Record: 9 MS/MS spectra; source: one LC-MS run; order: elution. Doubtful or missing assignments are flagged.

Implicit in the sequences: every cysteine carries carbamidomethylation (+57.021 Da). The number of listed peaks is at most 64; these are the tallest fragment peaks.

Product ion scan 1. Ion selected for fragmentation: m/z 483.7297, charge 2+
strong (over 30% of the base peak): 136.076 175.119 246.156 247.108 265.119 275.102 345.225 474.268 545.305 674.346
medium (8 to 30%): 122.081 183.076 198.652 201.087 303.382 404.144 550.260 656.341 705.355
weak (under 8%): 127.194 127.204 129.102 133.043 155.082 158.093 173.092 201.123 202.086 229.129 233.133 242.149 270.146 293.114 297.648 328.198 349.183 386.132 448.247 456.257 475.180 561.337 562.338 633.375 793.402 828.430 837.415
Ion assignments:
  136.076 Y immonium
  158.093 y1-NH3
  173.092 int(EA-CO)
  175.119 y1
  183.076 int(EA-H2O)
  201.087 int(EA)
  229.129 y2-NH3
  246.156 y2
  265.119 a2
  275.102 b2-H2O
  293.114 b2
  328.198 y3-NH3
  345.225 y3
  404.144 b3-H2O
  456.257 y4-H2O
  474.268 y4
  475.180 b4-H2O
  545.305 y5
  656.341 y6-H2O
  674.346 y6
  837.415 y7
Sequence: EYEAEVAR
Confidence: near certain
Elemental formula: C41H63N11O16
Calculated mass: 965.4454 Da
Stretches of unproven order: none

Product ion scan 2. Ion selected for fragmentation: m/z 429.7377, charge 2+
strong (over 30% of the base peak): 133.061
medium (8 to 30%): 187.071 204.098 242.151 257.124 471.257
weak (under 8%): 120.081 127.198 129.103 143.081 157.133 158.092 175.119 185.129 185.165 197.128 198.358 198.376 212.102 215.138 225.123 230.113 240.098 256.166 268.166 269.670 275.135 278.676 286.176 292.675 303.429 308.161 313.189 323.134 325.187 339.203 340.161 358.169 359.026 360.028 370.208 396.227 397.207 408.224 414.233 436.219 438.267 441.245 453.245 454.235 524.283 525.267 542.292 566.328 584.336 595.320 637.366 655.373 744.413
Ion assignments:
  187.071 y2-NH3
  204.098 y2
  225.123 b2-NH3
  242.151 b2
  313.189 b3
  396.227 b4-H2O
  397.207 b4-NH3
  414.233 b4
  524.283 b5-H2O
  525.267 b5-NH3
  542.292 b5
  637.366 b6-H2O
  655.373 b6
Sequence: LQATQLGQ
Confidence: likely

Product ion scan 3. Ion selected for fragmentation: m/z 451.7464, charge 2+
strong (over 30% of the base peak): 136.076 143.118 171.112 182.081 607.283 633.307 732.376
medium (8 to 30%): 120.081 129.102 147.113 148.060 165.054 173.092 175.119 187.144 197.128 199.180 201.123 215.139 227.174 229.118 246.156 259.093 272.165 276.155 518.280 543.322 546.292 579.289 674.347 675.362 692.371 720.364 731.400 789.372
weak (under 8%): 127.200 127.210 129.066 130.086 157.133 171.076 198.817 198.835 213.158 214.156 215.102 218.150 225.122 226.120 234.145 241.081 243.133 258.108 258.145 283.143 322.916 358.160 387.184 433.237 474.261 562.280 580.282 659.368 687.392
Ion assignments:
  129.102 y1-H2O
  130.086 y1-NH3
  143.118 a2
  147.113 y1
  171.112 b2
  258.145 y2-H2O
  276.155 y2
  358.160 int(DLE)
  387.184 y3-H2O
  518.280 y4
  633.307 y5
  732.376 y6
Sequence: AVVDLEEK
Confidence: very likely
Elemental formula: C39H67N9O15
Calculated mass: 901.4757 Da
Stretches of unproven order: A1-V2, L5-E6

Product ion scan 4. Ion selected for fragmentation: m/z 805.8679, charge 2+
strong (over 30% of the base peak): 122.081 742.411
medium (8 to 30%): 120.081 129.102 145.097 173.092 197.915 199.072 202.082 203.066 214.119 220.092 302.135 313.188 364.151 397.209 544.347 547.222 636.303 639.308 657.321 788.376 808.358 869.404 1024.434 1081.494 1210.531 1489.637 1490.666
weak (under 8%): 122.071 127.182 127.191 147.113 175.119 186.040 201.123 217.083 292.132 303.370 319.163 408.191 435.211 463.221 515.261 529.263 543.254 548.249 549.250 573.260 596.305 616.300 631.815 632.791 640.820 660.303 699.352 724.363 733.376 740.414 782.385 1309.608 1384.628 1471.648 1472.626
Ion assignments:
  129.102 y1-H2O
  145.097 a2
  147.113 y1
  173.092 b2
  201.123 y2-NH3
  302.135 b3
  733.376 y7
  1081.494 y10
  1210.531 y11
  1309.608 y12
Sequence: TAEVESCTTGEDLAK
Confidence: likely

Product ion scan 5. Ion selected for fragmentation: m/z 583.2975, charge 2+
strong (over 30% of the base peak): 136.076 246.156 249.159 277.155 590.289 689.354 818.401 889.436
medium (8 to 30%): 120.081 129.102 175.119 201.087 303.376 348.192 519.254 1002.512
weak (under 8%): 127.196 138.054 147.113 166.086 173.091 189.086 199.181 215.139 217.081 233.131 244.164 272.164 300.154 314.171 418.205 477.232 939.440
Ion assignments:
  136.076 Y immonium
  173.091 int(AE-CO)
  175.119 y1
  201.087 int(AE)
  249.159 a2
  277.155 b2
  314.171 int(LAE)
  348.192 b3
  418.205 y3
  477.232 b4
  689.354 y6
  818.401 y7
  889.436 y8
  1002.512 y9
Sequence: YLAETGLDQR
Confidence: very likely
Elemental formula: C50H80N14O18
Calculated mass: 1164.5775 Da
Stretches of unproven order: T5-L7, D8-Q9

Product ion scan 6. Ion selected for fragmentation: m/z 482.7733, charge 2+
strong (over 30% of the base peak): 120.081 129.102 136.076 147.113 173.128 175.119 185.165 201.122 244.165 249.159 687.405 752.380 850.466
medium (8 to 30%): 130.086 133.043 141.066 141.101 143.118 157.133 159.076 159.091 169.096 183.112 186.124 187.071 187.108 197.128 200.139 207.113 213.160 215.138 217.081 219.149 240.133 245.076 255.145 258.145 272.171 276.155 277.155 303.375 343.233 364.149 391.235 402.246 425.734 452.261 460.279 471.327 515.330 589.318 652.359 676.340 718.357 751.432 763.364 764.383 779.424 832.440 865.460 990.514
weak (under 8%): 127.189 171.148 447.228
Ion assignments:
  129.102 y1-H2O
  130.086 y1-NH3
  136.076 Y immonium
  147.113 y1
  185.165 a2
  213.160 b2
  258.145 y2-H2O
  276.155 y2
  364.149 int(YEA)
  460.279 y4
  589.318 y5
  752.380 y6
  865.460 y7
Sequence: VIYEAIEK
Confidence: very likely
Elemental formula: C45H73N9O14
Calculated mass: 963.5277 Da
Stretches of unproven order: A5-I6

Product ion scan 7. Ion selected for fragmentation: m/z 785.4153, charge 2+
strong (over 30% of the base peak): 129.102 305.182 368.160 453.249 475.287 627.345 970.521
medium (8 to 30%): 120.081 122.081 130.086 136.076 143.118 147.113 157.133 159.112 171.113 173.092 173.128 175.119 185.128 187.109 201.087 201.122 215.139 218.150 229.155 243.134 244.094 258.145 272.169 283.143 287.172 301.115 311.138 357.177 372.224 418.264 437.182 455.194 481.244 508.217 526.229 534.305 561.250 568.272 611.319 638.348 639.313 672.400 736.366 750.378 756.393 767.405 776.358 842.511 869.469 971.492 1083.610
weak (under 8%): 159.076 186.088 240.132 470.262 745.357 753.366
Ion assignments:
  129.102 y1-H2O
  130.086 y1-NH3
  147.113 y1
  159.112 a2
  187.109 b2
  201.122 y2-NH3
  218.150 y2
  258.145 y3-NH3
  283.143 b3-H2O
  301.115 int(NGE)
  372.224 y4
  481.244 int(PASPGA)
  627.345 y7
  756.393 y8
  869.469 y9
  970.521 y10
  1083.610 y11
Sequence: SVNGEITIEPASPGAK
Confidence: very likely
Elemental formula: C67H112N18O25
Calculated mass: 1568.8046 Da
Stretches of unproven order: S1-V2, N3-E5, P10-S12, P13-G14

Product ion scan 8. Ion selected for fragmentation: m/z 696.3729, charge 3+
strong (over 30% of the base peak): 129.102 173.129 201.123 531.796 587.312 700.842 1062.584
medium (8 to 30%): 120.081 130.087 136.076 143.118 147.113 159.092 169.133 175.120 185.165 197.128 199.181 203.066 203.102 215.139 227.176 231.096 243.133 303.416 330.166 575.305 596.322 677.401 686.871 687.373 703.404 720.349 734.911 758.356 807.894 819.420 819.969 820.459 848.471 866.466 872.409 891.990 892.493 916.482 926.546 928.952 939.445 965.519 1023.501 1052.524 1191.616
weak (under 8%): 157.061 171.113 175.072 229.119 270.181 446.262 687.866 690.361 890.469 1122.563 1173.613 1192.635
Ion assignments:
  129.102 y1-H2O
  130.087 y1-NH3
  147.113 y1
  201.123 y2-NH3
  690.361 prec-H2O+++
  720.349 y7
  819.420 y8
  890.469 y9
Sequence: KDLLELQAQSAAVESTGQAK
Confidence: toss-up
Looks chimeric with: SLEPVYKELGEK (2+, m/z 696.37): b3 330.166, y4 446.262, y5 575.305, y7 866.466, y9 1062.584

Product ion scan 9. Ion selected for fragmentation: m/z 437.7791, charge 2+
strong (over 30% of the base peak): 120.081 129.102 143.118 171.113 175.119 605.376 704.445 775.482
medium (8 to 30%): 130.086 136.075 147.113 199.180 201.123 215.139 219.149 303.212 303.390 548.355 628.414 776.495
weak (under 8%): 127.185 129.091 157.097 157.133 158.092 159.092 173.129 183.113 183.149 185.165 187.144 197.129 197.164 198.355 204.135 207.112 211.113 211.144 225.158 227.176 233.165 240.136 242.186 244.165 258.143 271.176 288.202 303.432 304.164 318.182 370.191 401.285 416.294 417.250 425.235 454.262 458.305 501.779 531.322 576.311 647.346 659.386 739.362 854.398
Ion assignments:
  120.081 F immonium
  129.102 int(VG-CO)
  143.118 a2
  157.097 int(VG)
  158.092 y1-NH3
  171.113 b2
  175.119 y1
  199.180 int(LL-CO)
  227.176 int(LL)
  242.186 a3
  271.176 y2-NH3
  288.202 y2
  304.164 int(VGF)
  318.182 int(GFL)
  401.285 y3
  417.250 int(VGFL)
  548.355 y4
  605.376 y5
  704.445 y6
  775.482 y7
Sequence: VAVGFLLR
Confidence: near certain
Elemental formula: C42H71N11O9
Calculated mass: 873.5436 Da
Stretches of unproven order: none

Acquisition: Cleaved with trypsin. MS2 fragmentation method: HCD.